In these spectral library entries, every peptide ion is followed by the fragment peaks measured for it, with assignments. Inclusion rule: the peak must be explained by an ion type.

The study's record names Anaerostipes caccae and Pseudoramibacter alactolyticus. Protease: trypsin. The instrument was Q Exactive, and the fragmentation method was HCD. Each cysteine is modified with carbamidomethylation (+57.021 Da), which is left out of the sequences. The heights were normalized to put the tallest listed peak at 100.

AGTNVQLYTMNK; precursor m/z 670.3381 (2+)
(129.066,22) b2
(129.102,85) y1-H2O
(147.113,47) y1
(198.087,26) int. TN-H2O
(200.139,40) int. VQ-CO
(212.105,21) b3-H2O
(216.097,44) int. TN
(228.133,36) int. VQ
(244.128,23) y2-NH3
(255.109,27) int. GTN-H2O
(261.155,68) y2
(273.121,22) int. GTN
(326.144,37) b4-H2O
(327.130,27) b4-NH3
(378.203,17) int. LYT
(392.196,46) y3
(415.232,21) a5
(425.214,34) b5-H2O
(426.197,39) b5-NH3
(443.222,31) b5
(493.244,83) y4
(656.304,74) y5
(769.395,83) y6
(880.422,80) y7-NH3
(897.443,100) y7
(996.504,50) y8
(1110.543,20) y9
Reliability: near certain, 99%